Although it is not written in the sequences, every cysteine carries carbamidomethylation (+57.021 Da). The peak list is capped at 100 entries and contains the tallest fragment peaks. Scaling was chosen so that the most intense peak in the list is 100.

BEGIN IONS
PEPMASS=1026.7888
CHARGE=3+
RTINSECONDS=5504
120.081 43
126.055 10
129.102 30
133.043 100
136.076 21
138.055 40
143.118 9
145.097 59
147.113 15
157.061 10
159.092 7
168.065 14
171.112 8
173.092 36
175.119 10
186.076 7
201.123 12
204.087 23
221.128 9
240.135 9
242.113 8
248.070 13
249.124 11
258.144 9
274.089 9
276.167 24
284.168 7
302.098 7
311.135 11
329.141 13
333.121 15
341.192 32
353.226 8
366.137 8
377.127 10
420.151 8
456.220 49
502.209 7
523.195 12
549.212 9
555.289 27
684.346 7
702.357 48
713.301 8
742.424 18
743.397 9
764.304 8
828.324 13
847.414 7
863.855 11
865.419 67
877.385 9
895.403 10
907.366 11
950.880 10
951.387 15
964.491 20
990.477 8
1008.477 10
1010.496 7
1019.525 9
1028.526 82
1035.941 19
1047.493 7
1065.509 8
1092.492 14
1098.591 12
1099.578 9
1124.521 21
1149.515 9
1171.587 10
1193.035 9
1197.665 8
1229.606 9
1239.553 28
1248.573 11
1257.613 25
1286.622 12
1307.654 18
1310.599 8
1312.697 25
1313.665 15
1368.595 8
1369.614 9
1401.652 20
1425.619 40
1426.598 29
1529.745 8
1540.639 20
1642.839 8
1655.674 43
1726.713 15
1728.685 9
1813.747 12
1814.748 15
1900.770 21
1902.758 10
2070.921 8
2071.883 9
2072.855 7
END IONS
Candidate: TACSFQSLLGLSSAN(+0.98)DGEDCVYFVDGHK (prob. 99%)
Mods: deamidation on N15
Calculated mass: 3077.3383 Da
Explained intensity: 62%
Protein: Angiotensinogen (agt, A0A8C4E112)
Species: Dicentrarchus labrax
Observed mass: 3077.345 Da
Fragment annotation: 120.081 [imm(F)] | 129.102 [y1-H2O] | 133.043 [imm(C(cam))] | 136.076 [imm(Y)] | 143.118 [int LG-CO] | 145.097 [a2] | 147.113 [y1] | 171.112 [int LG] | 173.092 [b2] | 201.123 [int SL] | 240.135 [int GLS-H2O] | 248.070 [int CS] | 258.144 [int GLS] | 284.168 [y2] | 302.098 [int AN(+0.98)D] | 333.121 [b3] | 341.192 [y3] | 420.151 [b4] | 456.220 [y4] | 523.195 [int CSFQ] | 549.212 [b5-H2O] | 555.289 [y5] | 684.346 [y6-H2O] | 702.357 [y6] | 713.301 [y12^2] | 764.304 [b7-H2O] | 828.324 [y14^2] | 847.414 [y7-H2O] | 863.855 [y15^2] | 865.419 [y7] | 877.385 [b8-H2O] | 895.403 [b8] | 907.366 [y16^2] | 950.880 [y17^2] | 951.387 [y17^2 M+1] | 964.491 [y8] | 990.477 [b9-H2O] | 1008.477 [b9] | 1035.941 [y19^2] | 1047.493 [b10-H2O] | 1065.509 [b10] | 1092.492 [y20^2] | 1124.521 [y9] | 1239.553 [y10] | 1248.573 [b12-NH3] | 1368.595 [y11] | 1425.619 [y12] | 1540.639 [y13] | 1655.674 [y14] | 1726.713 [y15] | 1813.747 [y16] | 1814.748 [y16 M+1] | 1900.770 [y17]

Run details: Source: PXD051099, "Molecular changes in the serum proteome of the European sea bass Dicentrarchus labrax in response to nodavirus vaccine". The sample derives from Dicentrarchus labrax. Experimental condition: material: blood serum. Protease used: trypsin. MS used: Orbitrap Exploris 480.